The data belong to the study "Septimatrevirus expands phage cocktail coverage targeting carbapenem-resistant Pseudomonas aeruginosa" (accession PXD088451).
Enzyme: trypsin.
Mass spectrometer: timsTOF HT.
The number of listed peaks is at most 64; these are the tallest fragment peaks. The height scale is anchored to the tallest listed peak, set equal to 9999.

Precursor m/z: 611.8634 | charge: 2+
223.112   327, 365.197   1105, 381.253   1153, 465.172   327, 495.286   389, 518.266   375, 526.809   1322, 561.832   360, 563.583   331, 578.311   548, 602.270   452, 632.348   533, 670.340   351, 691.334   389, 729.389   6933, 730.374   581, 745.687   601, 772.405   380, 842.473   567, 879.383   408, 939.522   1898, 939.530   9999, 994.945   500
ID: VALPLPAGSEIR (probable)
Modified residues: none
Formula: C55H95N15O16
Monoisotopic mass: 1221.7081 Da
Explained intensity: 72%
Residues whose order the peaks leave open: V1-A2, A7-R12
Explained peaks: {"632.35": "y6", "729.39": "y7 +P", "365.20": "y7++", "842.47": "y8 +L", "939.53": "y9 +P", "526.81": "y10++ +L", "381.25": "b4"}